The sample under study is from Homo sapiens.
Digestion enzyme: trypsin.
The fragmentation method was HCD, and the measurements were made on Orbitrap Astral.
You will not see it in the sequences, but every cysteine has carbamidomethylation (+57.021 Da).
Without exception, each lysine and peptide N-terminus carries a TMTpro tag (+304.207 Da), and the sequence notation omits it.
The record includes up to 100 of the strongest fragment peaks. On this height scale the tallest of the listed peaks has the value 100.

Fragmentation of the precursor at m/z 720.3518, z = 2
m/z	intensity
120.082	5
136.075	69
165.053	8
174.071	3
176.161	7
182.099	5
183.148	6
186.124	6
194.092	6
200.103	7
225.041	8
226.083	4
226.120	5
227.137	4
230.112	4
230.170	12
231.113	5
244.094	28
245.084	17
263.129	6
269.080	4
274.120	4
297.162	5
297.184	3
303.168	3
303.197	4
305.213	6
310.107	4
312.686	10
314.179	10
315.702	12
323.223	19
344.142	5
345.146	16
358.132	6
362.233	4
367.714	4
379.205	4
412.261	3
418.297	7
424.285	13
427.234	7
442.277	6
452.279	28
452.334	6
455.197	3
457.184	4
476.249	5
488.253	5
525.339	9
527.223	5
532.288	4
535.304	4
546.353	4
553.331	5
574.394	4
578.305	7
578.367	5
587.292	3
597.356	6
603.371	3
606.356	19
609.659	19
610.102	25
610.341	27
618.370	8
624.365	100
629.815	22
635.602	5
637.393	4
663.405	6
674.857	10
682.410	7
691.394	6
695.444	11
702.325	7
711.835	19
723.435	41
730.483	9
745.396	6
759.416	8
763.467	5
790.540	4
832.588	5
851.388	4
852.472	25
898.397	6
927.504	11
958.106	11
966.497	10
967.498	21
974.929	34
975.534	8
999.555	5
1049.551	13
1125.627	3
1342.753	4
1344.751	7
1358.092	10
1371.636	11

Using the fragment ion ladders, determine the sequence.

The precursor sits at m/z 720.3518 with charge 2+, so the neutral mass is 1438.689 Da.

b ladder from the N-terminus, baseline proton = 1.007:
b1 452.279: +451.272 = F with the terminal +304.21
b2 553.331: +101.052 = T
b3 624.365: +71.034 = A
b4 723.435: +99.070 = V
b5 852.472: +129.037 = E
b6 967.498: +115.026 = D
Gap from the last b ion to MH+ - H2O: 454.19 = a stretch that the mass alone does not identify

That gives FTAVED{454.19}; these steps do not settle the rest.

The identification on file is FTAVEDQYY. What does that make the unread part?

QYY accounts for the 454.19 gap (calc. 454.185).
The whole peptide comes to 1438.694 Da, against 1438.689 measured.

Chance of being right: 99%
Matched peaks: 624.365 is b3, 136.075 is immonium Y, 723.435 is b4, 452.279 is b1, 852.472 is b5, 967.498 is b6, 606.356 is b3-H2O, 711.835 is precursor-NH3²⁺, 345.146 is y2, 424.285 is a1, 525.339 is a2, 305.213 is cleaved tag, 553.331 is b2, 120.082 is immonium F, 344.142 is internal VED